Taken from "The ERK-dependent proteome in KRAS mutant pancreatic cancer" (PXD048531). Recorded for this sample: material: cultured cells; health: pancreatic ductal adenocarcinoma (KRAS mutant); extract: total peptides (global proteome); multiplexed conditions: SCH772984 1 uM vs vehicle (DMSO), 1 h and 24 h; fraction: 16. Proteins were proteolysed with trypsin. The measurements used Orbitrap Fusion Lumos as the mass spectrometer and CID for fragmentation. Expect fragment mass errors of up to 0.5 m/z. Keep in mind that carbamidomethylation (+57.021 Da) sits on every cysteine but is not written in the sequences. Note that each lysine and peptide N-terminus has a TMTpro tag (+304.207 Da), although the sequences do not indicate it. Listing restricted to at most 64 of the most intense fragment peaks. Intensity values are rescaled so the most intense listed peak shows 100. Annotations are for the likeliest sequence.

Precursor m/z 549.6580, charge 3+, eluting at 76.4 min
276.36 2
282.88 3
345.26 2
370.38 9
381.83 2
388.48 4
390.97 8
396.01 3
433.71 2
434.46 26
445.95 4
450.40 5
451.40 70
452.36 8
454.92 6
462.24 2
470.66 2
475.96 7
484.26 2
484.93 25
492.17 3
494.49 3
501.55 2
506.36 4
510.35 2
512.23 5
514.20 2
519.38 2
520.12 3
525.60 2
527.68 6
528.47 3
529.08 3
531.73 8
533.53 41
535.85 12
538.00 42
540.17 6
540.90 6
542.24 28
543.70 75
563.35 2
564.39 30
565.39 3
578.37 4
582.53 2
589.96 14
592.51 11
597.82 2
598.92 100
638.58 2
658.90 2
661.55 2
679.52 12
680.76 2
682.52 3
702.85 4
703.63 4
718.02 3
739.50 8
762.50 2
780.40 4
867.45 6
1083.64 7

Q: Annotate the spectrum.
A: 451.40 = y1, 564.39 = y2, 282.88 = y2(2+), 679.52 = y3, 390.97 = y4(2+), 454.92 = y5(2+), 592.51 = b3, 739.50 = b4, 370.38 = b4(2+), 434.46 = b5(2+), 484.93 = b6(2+), 1083.64 = b7, 542.24 = b7(2+), 598.92 = b8(2+), 762.50 = y4-H2O, 533.53 = b7-H2O(2+), 589.96 = b8-H2O(2+), 543.70 = precursor-H2O(3+), 452.36 = y1+i, 565.39 = y2+i

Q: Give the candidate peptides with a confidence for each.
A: SSLFQTDLK [99%]

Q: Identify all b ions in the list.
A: b3, b4, b5, b6, b7 and b8.

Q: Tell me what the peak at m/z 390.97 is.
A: The ion y4(2+) gives the peak at m/z 390.97; it corresponds to the last 4 residues (TDLK), charge 2+.

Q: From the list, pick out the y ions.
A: y1, y2, y3, y4 and y5.